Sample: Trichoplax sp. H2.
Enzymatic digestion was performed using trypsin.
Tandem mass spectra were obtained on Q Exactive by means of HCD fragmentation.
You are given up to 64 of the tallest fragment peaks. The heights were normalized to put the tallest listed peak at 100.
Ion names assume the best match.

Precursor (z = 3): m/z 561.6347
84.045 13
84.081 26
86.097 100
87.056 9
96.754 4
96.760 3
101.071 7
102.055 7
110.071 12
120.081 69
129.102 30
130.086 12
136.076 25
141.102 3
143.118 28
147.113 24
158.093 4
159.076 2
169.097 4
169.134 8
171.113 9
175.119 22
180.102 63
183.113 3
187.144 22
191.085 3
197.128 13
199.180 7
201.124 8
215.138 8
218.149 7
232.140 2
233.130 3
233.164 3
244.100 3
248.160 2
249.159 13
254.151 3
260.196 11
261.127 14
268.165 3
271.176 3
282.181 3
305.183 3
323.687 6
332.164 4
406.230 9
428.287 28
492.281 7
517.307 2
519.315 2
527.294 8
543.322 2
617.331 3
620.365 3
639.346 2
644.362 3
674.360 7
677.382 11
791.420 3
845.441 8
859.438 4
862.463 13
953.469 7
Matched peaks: {"imm E-H2O": 84.045, "imm K-NH3": 84.081, "imm L/I": 86.097, "imm N": 87.056, "imm Q": 101.071, "imm E": 102.055, "imm F": 120.081, "y_1-H2O": 129.102, "y_1-NH3": 130.086, "y_1": 147.113, "y_2-NH3": 201.124, "y_2": 218.149, "y_3": 305.183, "y_4": 406.230, "y_5": 519.315, "b_4": 527.294, "y_6": 620.365, "b_11²⁺": 639.346, "b_5": 674.360, "y_7": 677.382, "b_7": 859.438}
Peptide call: LRQEFANFGTITSAK
Chance of being right: 0.99
Mods: none; Calculated monoisotopic mass: 1681.8788 Da; Explained intensity: 48%; Protein match: Polyadenylate-binding protein (TRIADDRAFT_27786, B3S125); Residues: 319-333; Stretches of unproven order: L1-E4, A6-N7